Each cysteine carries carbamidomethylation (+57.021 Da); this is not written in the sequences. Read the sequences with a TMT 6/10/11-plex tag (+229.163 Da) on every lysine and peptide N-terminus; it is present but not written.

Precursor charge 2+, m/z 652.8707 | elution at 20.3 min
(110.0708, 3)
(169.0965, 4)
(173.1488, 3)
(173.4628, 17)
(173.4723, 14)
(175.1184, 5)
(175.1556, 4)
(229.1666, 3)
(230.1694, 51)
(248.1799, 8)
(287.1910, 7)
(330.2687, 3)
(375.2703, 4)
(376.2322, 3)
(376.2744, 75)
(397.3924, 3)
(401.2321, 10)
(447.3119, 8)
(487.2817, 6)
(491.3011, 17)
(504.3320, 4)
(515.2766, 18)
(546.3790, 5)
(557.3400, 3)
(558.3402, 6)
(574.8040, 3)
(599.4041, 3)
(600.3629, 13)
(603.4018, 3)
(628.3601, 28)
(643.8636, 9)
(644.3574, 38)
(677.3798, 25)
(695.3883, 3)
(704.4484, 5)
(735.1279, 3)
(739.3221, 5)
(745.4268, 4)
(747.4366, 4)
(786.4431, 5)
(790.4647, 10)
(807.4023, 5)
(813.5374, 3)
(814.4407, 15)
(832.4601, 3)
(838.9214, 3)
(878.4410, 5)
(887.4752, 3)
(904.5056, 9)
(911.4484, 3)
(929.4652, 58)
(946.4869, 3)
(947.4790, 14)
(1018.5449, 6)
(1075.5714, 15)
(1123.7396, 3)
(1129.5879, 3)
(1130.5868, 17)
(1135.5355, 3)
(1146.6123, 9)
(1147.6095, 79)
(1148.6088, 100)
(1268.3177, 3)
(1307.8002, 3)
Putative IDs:
  GNNLWDK | 70%
  GNNIWDK | 30%
Measured neutral mass: 1303.727 Da
Identified fragments for the leading candidate: whole tag (230.1694); b1 (287.1910); y1 (376.2744); b2 (401.2321); a3 (487.2817); y2 (491.3011); b3 (515.2766); a4 (600.3629); b4 (628.3601); parent-H2O^2 (643.8636); parent-NH3^2 (644.3574); y3 (677.3798); a5 (786.4431); y4 (790.4647); b5 (814.4407); y5-NH3 (887.4752); y5 (904.5056); b6-H2O (911.4484); b6 (929.4652); y6 (1018.5449)

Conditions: The biological material was derived from Thermochaetoides thermophila. Recorded for this sample: strain: CGMCC 3.17990; material: mycelium; medium: CCM medium; time: 3 days growth; temperature: 30, 50 and 55 °C mixed in one TMT set; fraction: 8. Cleaved with trypsin. The fragmentation method was HCD, and the measurements were made on Q Exactive Plus.